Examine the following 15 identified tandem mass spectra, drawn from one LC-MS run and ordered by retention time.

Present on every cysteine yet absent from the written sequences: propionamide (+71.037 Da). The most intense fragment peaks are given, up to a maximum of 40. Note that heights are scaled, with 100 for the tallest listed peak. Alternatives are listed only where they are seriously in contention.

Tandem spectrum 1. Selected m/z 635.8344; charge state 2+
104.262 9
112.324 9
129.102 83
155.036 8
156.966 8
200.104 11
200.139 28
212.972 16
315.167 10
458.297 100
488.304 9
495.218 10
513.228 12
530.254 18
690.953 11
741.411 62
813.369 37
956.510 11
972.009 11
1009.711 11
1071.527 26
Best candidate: AKDSQPADPTLK [90%]
Explained intensity: 77% | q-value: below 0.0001 | Stretches of unproven order: A1-K2, S4-Q5, P6-D8, P9-K12
Annotation: y_1-18 129.10; b_2 200.14; b_3 315.17; y_4 458.30; b_5-17 513.23; b_5 530.25; y_7 741.41; b_8 813.37; y_9 956.51; y_10 1071.53

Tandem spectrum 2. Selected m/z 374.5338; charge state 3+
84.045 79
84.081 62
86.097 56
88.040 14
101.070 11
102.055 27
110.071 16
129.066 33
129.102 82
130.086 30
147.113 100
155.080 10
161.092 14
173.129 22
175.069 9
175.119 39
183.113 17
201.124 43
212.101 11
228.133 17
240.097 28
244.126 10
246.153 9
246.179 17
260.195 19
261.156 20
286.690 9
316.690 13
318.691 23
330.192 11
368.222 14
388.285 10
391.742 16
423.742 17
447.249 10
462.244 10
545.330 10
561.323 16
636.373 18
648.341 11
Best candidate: EQEVTM[Oxidation]LKK [98%]
Explained intensity: 57% | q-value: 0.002 | Stretches of unproven order: E1-E3, T5-M6, L7-K8
Annotation: imm. E-18 84.05; imm. K-17 84.08; imm. L/I 86.10; imm. Q 101.07; a_1 102.06; y_1-18 129.10; y_1-17 130.09; y_1 147.11; b_2-18 240.10; y_5-64^2+ 286.69; y_5^2+ 318.69; y_6^2+ 368.22; y_3 388.29; y_7-18^2+ 423.74; y_5 636.37

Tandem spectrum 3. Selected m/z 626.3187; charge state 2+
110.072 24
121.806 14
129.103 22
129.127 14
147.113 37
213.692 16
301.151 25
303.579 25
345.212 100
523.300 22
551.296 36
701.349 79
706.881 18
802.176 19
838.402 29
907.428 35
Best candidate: VSNLHPGSDPTK [90%]
Explained intensity: 79% | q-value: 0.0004 | Stretches of unproven order: V1-N3, P6-D9, P10-T11
Annotation: imm. H 110.07; y_1-18 129.10; y_1 147.11; b_3 301.15; y_3 345.21; a_5 523.30; b_5 551.30; y_7 701.35; y_8 838.40; b_9 907.43

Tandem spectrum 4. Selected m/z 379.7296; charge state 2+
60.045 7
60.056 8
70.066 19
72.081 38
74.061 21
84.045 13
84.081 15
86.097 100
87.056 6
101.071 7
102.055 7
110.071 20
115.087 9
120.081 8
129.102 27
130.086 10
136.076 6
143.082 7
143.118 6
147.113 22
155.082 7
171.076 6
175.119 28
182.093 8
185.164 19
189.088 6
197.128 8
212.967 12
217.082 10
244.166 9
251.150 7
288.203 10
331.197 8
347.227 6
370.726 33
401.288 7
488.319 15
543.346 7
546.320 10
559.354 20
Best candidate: QAASLIR [99%]
Explained intensity: 42% | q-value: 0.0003 | Stretches of unproven order: Q1-A2
Annotation: imm. S 60.05; imm. Q-17 84.05; imm. L/I 86.10; a_1 101.07; y_1 175.12; b_2-18 182.09; y_2 288.20; precursor-18^2+ 370.73; y_3 401.29; y_4 488.32; y_5 559.35

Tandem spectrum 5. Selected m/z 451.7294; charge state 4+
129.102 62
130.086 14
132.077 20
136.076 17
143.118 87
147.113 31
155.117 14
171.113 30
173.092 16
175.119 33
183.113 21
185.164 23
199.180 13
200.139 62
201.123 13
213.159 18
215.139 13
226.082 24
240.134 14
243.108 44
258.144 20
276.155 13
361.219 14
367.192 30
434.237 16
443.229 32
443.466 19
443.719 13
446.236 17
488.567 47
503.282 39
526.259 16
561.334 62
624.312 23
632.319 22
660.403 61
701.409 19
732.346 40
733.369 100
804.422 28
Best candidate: NLLSEKEQEAKEEEK [90%]
Explained intensity: 38% | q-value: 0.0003 | Stretches of unproven order: N1-L2, S4-E5, K6-E9, A10-E13
Annotation: y_1-18 129.10; y_1-17 130.09; y_1 147.11; a_2 200.14; y_2-18 258.14; y_2 276.16; y_6^2+ 367.19; y_12^3+ 488.57; y_13^3+ 526.26; y_10^2+ 624.31; y_12^2+ 732.35; y_6 733.37

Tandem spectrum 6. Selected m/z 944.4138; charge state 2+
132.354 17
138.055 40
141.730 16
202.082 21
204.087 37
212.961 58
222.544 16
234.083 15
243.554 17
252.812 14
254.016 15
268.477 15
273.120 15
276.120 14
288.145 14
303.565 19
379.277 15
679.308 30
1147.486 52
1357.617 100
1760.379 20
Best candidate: SNAEEPIGEDEDVQAER [90%]
Explained intensity: 39% | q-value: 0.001 | Stretches of unproven order: S1-N2, P6-I7, G8-R17
Annotation: b_2 202.08; b_3 273.12; y_12^2+ 679.31; y_10 1147.49; y_12 1357.62

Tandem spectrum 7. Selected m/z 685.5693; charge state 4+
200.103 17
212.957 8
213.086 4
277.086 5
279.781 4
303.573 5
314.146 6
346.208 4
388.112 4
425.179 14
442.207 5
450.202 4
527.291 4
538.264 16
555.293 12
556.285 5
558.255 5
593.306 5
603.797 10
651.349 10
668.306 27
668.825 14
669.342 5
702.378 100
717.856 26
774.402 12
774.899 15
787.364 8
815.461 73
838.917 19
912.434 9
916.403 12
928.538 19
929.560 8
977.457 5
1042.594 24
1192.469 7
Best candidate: KGEDQTQEM[Oxidation]ELVETRPSGDGNFQK [90%]
Explained intensity: 29% | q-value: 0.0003 | Stretches of unproven order: K1-Q5, T6-Q7, T14-D19, G20-K24
Annotation: b_5 558.26; y_5 593.31; y_11^2+ 603.80; y_12^2+ 668.31; y_13^2+ 717.86; y_14^2+ 774.40; y_14^2+ isotope 774.90; b_7 787.36; y_15^2+ 838.92; y_16^2+ 912.43; b_8 916.40; b_10 1192.47
Likely interfering peptide: GAAQNIIPASTGAAK (2+, m/z 685.37): b_3 200.10; y_4 346.21; b_5 442.21; b_6 555.29; y_8 702.38; y_9 815.46; y_11 1042.59

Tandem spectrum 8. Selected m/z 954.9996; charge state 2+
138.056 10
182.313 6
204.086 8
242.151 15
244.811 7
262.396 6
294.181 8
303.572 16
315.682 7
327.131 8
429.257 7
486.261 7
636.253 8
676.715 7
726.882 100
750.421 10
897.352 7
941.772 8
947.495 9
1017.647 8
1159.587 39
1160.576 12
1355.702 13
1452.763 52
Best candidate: LQGSAPPVPDTVSAEEALK [90%]
Explained intensity: 65% | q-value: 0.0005 | Stretches of unproven order: L1-Q2, G3-A5, P7-V8, P9-D10, T11-K19
Annotation: b_2 242.15; internal-PPV 294.18; y_14^2+ 726.88; b_8 750.42; y_9 947.50; y_11 1159.59; y_13 1355.70; y_14 1452.76

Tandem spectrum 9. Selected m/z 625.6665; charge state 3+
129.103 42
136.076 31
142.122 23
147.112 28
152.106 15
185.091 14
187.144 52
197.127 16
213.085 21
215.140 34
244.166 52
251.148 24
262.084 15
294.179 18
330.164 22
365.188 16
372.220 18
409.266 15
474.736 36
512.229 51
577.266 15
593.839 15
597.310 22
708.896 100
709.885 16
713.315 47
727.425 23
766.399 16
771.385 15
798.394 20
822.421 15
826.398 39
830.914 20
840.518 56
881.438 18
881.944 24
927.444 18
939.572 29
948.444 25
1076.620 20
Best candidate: LTEDPDQHVLLLEAGPK [99%]
Explained intensity: 57% | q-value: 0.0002 | Stretches of unproven order: P5-Q7, L11-E13, A14-G15
Annotation: y_1 147.11; internal-DP-28 185.09; a_2 187.14; b_2-18 197.13; internal-DP 213.09; b_2 215.14; y_2 244.17; internal-QHV 365.19; y_4 372.22; internal-PDQHV 577.27; y_11-18^2+ 593.84; y_6-17 597.31; y_13^2+ 708.90; y_7 727.43; y_14^2+ 766.40; y_15-17^2+ 822.42; y_15^2+ 830.91; y_8 840.52; y_16^2+ 881.44; y_16^2+ isotope 881.94; y_9 939.57; y_10 1076.62

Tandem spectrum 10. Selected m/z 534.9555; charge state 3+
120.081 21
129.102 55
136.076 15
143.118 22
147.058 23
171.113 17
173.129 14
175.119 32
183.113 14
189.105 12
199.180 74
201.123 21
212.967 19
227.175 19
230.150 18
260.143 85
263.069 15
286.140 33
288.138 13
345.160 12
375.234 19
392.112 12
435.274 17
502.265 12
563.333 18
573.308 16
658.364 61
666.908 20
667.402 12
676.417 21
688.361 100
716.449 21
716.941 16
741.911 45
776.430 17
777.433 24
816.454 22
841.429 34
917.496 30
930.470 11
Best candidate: CLGLDITKPTDSLR [99%]
Explained intensity: 42% | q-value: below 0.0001 | Stretches of unproven order: C1-L2, D5-I6, P9-D11, S12-L13
Annotation: a_1 147.06; y_1 175.12; a_2 260.14; internal-GLD 286.14; b_2 288.14; b_3 345.16; y_3 375.23; y_10^2+ 573.31; y_12^2+ 658.36; y_6 688.36; y_7 816.45; y_8 917.50

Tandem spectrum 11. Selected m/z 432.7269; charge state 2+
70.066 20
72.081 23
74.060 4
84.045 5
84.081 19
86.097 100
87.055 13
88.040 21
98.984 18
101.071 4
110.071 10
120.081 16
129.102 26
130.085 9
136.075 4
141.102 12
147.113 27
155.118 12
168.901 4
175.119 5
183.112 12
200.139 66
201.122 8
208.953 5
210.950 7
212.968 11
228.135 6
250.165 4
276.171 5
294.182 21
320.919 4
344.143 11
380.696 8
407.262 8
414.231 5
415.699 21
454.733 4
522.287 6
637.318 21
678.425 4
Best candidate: NIDDIFK [99%]
Explained intensity: 64% | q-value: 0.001 | Stretches of unproven order: N1-I2
Annotation: imm. K-17 84.08; imm. L/I 86.10; a_1 87.06; imm. D 88.04; imm. F 120.08; y_1-18 129.10; y_1-17 130.09; y_1 147.11; a_2 200.14; b_2 228.14; y_2-18 276.17; y_2 294.18; internal-IDD 344.14; y_3 407.26; y_4 522.29; y_5 637.32

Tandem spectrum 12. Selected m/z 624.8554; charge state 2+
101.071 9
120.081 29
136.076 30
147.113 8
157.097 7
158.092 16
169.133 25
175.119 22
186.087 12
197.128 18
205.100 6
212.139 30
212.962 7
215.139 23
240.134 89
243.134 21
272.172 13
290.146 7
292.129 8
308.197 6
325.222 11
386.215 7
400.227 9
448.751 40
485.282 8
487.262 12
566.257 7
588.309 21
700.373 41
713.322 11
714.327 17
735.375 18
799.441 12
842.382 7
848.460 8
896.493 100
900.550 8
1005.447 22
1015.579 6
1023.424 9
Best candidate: NAYNSVVQLIK [90%]
Explained intensity: 11% | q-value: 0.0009 | Stretches of unproven order: N1-A2, N4-I10
Annotation: imm. Q 101.07; imm. Y 136.08; y_1 147.11; a_2 158.09; b_2 186.09; y_8 900.55

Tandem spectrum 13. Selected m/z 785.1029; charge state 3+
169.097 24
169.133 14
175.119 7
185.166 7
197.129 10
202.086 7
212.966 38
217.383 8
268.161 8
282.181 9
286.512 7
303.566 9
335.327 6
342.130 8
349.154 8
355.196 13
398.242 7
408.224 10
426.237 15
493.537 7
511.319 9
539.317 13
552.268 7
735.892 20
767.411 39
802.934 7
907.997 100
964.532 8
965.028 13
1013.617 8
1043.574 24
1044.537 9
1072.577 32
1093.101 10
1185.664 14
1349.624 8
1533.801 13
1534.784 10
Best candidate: APVSALPLAPNHLGGGAVVLGAESR [90%]
Explained intensity: 69% | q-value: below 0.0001 | Stretches of unproven order: A1-P2, P7-L8, P10-H12, G14-S24
Annotation: b_2 169.10; internal-PV-28 169.13; y_1 175.12; internal-PV 197.13; b_3 268.16; internal-ALP 282.18; b_4 355.20; a_5 398.24; b_5-18 408.22; b_5 426.24; b_6 539.32; y_16^2+ 767.41; y_17^2+ 802.93; y_19^2+ 908.00; y_20^2+ 964.53; y_20^2+ isotope 965.03; y_22^2+ 1043.57; y_12 1072.58; y_23^2+ 1093.10; y_13 1185.66; y_16 1533.80

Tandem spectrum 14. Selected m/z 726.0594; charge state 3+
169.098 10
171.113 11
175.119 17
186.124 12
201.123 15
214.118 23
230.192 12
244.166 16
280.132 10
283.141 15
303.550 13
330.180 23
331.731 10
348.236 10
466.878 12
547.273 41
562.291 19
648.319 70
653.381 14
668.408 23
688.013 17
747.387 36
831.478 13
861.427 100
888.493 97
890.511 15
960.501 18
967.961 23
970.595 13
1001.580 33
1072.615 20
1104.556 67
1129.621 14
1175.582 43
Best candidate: KAGLANLYGIAGSVNVTGDEVK [99%]
Explained intensity: 72% | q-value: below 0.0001 | Stretches of unproven order: K1-L7, G18-K22
Annotation: internal-GL 171.11; internal-VN-28 186.12; internal-VT 201.12; internal-VN 214.12; y_5 547.27; y_6 648.32; b_7 668.41; y_7 747.39; b_8 831.48; y_8 861.43; b_9 888.49; y_9 960.50; b_10 1001.58; b_11 1072.62; y_11 1104.56; b_12 1129.62; y_12 1175.58

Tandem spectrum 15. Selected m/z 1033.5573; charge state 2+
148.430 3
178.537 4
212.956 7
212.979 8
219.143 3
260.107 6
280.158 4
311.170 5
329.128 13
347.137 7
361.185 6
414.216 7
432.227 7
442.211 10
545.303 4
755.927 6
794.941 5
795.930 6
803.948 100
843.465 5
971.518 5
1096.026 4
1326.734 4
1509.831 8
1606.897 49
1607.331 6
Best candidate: MAGSIPPSLQLQNLAALGER [90%]
Explained intensity: 74% | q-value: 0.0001 | Stretches of unproven order: M1-G3, P7-L11, N13-A15, A16-L17, G18-R20
Annotation: b_3 260.11; b_4-18 329.13; b_4 347.14; y_3 361.19; b_5-18 442.21; y_5 545.30; y_15-18^2+ 794.94; y_15^2+ 803.95; y_8 843.47; y_9 971.52; y_14 1509.83; y_15 1606.90

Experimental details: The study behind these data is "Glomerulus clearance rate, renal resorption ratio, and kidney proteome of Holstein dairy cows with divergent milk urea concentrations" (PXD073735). The origin of the sample is Bos taurus. Experimental condition: strain: German Holstein; material: kidney cortex and medulla; medium: total mixed ration, 15% crude protein. Protein cleavage by trypsin. The mass spectrometer used for acquisition was Q Exactive HF.